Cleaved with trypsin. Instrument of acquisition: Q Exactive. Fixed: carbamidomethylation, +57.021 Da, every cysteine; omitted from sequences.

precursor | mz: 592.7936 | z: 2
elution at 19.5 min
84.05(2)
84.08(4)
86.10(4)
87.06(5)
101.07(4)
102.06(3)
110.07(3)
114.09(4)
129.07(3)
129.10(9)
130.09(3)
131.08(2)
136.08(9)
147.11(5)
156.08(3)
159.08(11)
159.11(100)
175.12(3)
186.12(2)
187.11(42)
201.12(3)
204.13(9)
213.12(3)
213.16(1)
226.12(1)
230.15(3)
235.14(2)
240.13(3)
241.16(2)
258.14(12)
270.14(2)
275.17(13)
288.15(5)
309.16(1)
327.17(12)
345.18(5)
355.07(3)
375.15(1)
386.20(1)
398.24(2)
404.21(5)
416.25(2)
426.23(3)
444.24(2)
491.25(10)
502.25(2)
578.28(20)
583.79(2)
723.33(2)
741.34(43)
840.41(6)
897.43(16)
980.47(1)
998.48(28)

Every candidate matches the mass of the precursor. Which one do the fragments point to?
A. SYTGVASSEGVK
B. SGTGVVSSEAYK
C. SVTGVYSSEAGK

Answer C: SVTGVYSSEAGK. Ion matches (b and y): 1 for A, 1 for B and 14 for C.

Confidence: 99%
Peak annotations:
159.11: a2
741.34: y7
187.11: b2
998.48: y10
578.28: y6
897.43: y9
275.17: y3
327.17: b4-H2O
258.14: y3-NH3
159.08: internal TG
491.25: y5
136.08: Imm-Y
129.10: y1-H2O
204.13: y2
840.41: y8
147.11: y1
288.15: b3
345.18: b4
404.21: y4
84.08: Imm-K-NH3
101.07: internal AG-CO
426.23: b5-H2O
201.12: internal VT
129.07: internal AG
102.06: Imm-E
130.09: y1-NH3
416.25: a5
186.12: y2-H2O
583.79: prec-H2O²⁺
84.05: Imm-E-H2O
444.24: b5
723.33: y7-H2O
131.08: internal TG-CO
270.14: b3-H2O
386.20: y4-H2O
980.47: y10-H2O
375.15: internal SSEA